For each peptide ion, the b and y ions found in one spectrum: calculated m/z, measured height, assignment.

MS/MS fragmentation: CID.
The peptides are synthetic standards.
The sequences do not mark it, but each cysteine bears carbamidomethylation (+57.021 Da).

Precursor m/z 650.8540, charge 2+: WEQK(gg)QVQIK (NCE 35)
mz 260.197 intens 410 y2
mz 316.129 intens 360 b2
mz 388.255 intens 639 y3
mz 429.264 intens 30 y6^2
mz 444.188 intens 210 b3
mz 457.230 intens 30 b6^2
mz 487.324 intens 889 y4
mz 493.293 intens 589 y7^2
mz 521.259 intens 110 b7^2
mz 557.814 intens 170 y8^2
mz 577.801 intens 120 b8^2
mz 615.382 intens 999 y5
mz 686.326 intens 340 b4
mz 814.384 intens 330 b5
mz 857.520 intens 869 y6
mz 913.453 intens 679 b6
mz 985.579 intens 989 y7
mz 1041.511 intens 400 b7
mz 1114.621 intens 130 y8
mz 1154.595 intens 649 b8

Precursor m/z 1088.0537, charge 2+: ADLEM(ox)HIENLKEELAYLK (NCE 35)
mz 423.260 intens 70 y3
mz 429.198 intens 10 b4
mz 494.297 intens 70 y4
mz 553.826 intens 10 y9^2
mz 576.233 intens 20 b5
mz 607.381 intens 70 y5
mz 713.292 intens 90 b6
mz 720.345 intens 10 b12^2
mz 736.424 intens 90 y6
mz 784.867 intens 30 b13^2
mz 800.441 intens 70 y13^2
mz 826.376 intens 210 b7
mz 865.467 intens 170 y7
mz 873.958 intens 220 y14^2
mz 876.927 intens 60 b15^2
mz 938.480 intens 90 y15^2
mz 955.419 intens 170 b8
mz 958.459 intens 210 b16^2
mz 993.562 intens 190 y8
mz 995.022 intens 999 y16^2
mz 1015.001 intens 300 b17^2
mz 1052.535 intens 50 y17^2
mz 1069.462 intens 380 b9
mz 1106.646 intens 80 y9
mz 1182.546 intens 310 b10
mz 1220.688 intens 210 y10
mz 1310.641 intens 40 b11
mz 1349.731 intens 390 y11
mz 1439.683 intens 40 b12
mz 1462.815 intens 200 y12
mz 1568.726 intens 90 b13
mz 1599.874 intens 140 y13
mz 1681.810 intens 60 b14
mz 1746.909 intens 20 y14
mz 1752.847 intens 130 b15
mz 1915.911 intens 50 b16

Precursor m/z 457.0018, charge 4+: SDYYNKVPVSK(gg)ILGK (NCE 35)
mz 147.113 intens 30 y1
mz 159.113 intens 10 y3^2
mz 203.066 intens 80 b2
mz 204.134 intens 130 y2
mz 215.655 intens 10 y4^2
mz 253.829 intens 20 y6^3
mz 286.852 intens 20 y7^3
mz 317.218 intens 110 y3
mz 319.203 intens 120 y8^3
mz 336.724 intens 20 y5^2
mz 352.225 intens 10 y9^3
mz 366.130 intens 70 b3
mz 380.240 intens 40 y6^2
mz 386.169 intens 70 b6^2
mz 394.924 intens 40 y10^3
mz 429.774 intens 310 y7^2
mz 430.302 intens 130 y4
mz 432.938 intens 40 y11^3
mz 435.703 intens 230 b7^2
mz 465.902 intens 20 b11^3
mz 478.300 intens 999 y8^2
mz 484.230 intens 60 b8^2
mz 487.293 intens 100 y12^3
mz 503.596 intens 30 b12^3
mz 527.835 intens 50 y9^2
mz 529.193 intens 70 b4
mz 541.647 intens 809 y13^3
mz 560.298 intens 40 b14^3
mz 577.280 intens 50 b10^2
mz 579.989 intens 110 y14^3
mz 591.882 intens 140 y10^2
mz 643.236 intens 30 b5
mz 648.904 intens 100 y11^2
mz 672.440 intens 50 y5
mz 698.349 intens 20 b11^2
mz 730.435 intens 120 y12^2
mz 754.891 intens 30 b12^2
mz 759.472 intens 100 y6
mz 771.331 intens 70 b6
mz 811.433 intens 10 b13^2
mz 858.541 intens 10 y7
mz 870.399 intens 60 b7

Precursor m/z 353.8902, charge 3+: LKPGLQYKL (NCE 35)
mz 130.602 intens 10 y2^2
mz 242.186 intens 150 b2
mz 255.176 intens 40 b5^2
mz 276.163 intens 50 y4^2
mz 319.205 intens 40 b6^2
mz 396.261 intens 20 b4
mz 409.742 intens 999 y7^2
mz 423.260 intens 90 y3
mz 473.790 intens 190 y8^2
mz 551.319 intens 40 y4

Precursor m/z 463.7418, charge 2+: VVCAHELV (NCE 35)
mz 199.144 intens 340 b2
mz 231.170 intens 30 y2
mz 348.660 intens 20 b6^2
mz 359.175 intens 110 b3
mz 360.213 intens 40 y3
mz 364.673 intens 130 y6^2
mz 405.202 intens 490 b7^2
mz 414.208 intens 50 y7^2
mz 430.212 intens 30 b4
mz 497.272 intens 60 y4
mz 567.271 intens 50 b5
mz 568.309 intens 120 y5
mz 696.313 intens 40 b6
mz 728.340 intens 999 y6
mz 809.397 intens 390 b7
mz 827.408 intens 20 y7

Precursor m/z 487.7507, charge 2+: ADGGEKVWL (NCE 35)
mz 187.071 intens 230 b2
mz 244.093 intens 40 b3
mz 301.114 intens 310 b4
mz 318.181 intens 719 y2
mz 329.164 intens 20 b7^2
mz 366.208 intens 20 y6^2
mz 394.719 intens 130 y7^2
mz 417.250 intens 70 y3
mz 422.203 intens 809 b8^2
mz 430.157 intens 170 b5
mz 452.232 intens 130 y8^2
mz 545.345 intens 180 y4
mz 558.252 intens 60 b6
mz 657.320 intens 809 b7
mz 674.387 intens 130 y5
mz 731.409 intens 120 y6
mz 788.430 intens 529 y7
mz 843.400 intens 999 b8
mz 903.457 intens 30 y8

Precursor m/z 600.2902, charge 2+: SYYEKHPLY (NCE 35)
mz 182.081 intens 10 y1
mz 251.103 intens 130 b2
mz 265.142 intens 20 y4^2
mz 295.165 intens 40 y2
mz 392.218 intens 340 y3
mz 393.711 intens 70 y6^2
mz 414.166 intens 70 b3
mz 453.211 intens 120 b7^2
mz 475.243 intens 519 y7^2
mz 509.753 intens 999 b8^2
mz 529.277 intens 80 y4
mz 543.209 intens 90 b4
mz 556.774 intens 60 y8^2
mz 657.372 intens 190 y5
mz 671.304 intens 30 b5
mz 786.414 intens 240 y6
mz 808.362 intens 110 b6
mz 905.415 intens 30 b7
mz 949.478 intens 480 y7
mz 1018.499 intens 30 b8

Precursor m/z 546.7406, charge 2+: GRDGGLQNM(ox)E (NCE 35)
mz 214.130 intens 10 b2
mz 295.096 intens 200 y2
mz 329.157 intens 60 b3
mz 342.675 intens 20 b7^2
mz 386.178 intens 50 b4
mz 399.696 intens 20 b8^2
mz 409.139 intens 589 y3
mz 443.200 intens 70 b5
mz 473.214 intens 999 b9^2
mz 537.197 intens 989 y4
mz 556.284 intens 420 b6
mz 650.281 intens 60 y5
mz 684.342 intens 859 b7
mz 707.303 intens 40 y6
mz 764.324 intens 60 y7
mz 798.385 intens 300 b8
mz 879.351 intens 160 y8
mz 945.421 intens 130 b9

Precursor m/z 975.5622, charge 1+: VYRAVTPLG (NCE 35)
mz 286.176 intens 150 y3
mz 387.224 intens 310 y4
mz 419.240 intens 639 b3
mz 486.292 intens 50 y5
mz 490.277 intens 320 b4
mz 557.329 intens 100 y6
mz 589.346 intens 380 b5
mz 690.393 intens 679 b6
mz 713.430 intens 559 y7
mz 787.446 intens 180 b7
mz 876.494 intens 150 y8
mz 900.530 intens 999 b8

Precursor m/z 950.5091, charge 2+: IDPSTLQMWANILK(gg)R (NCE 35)
mz 417.257 intens 70 y2
mz 514.251 intens 10 b5
mz 530.341 intens 90 y3
mz 627.335 intens 50 b6
mz 643.425 intens 40 y4
mz 744.411 intens 30 y11^2
mz 755.393 intens 50 b7
mz 757.468 intens 120 y5
mz 828.505 intens 180 y6
mz 836.454 intens 999 y13^2
mz 863.453 intens 10 b14^2
mz 886.434 intens 90 b8
mz 893.967 intens 90 y14^2
mz 1014.584 intens 170 y7
mz 1072.513 intens 50 b9
mz 1143.550 intens 50 b10
mz 1145.625 intens 160 y8
mz 1257.593 intens 20 b11
mz 1273.683 intens 120 y9
mz 1370.677 intens 30 b12
mz 1386.767 intens 40 y10
mz 1483.761 intens 30 b13
mz 1487.815 intens 10 y11
mz 1725.899 intens 40 b14